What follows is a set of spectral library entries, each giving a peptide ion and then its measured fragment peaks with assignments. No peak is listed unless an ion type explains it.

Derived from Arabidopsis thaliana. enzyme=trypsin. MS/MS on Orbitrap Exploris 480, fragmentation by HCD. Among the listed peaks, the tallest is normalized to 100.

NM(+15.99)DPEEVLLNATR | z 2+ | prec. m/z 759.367
(158.0923, 14) [y1-NH3]
(175.1186, 76) [y1]
(198.0869, 15) [b2-CH4SO]
(262.0855, 23) [b2]
(574.3311, 24) [y5]
(687.4194, 26) [y6]
(786.4836, 19) [y7]
(915.5258, 18) [y8]
(1044.5785, 13) [y9]
(1141.6241, 100) [y10]
(1256.6550, 40) [y11]
Estimated confidence: high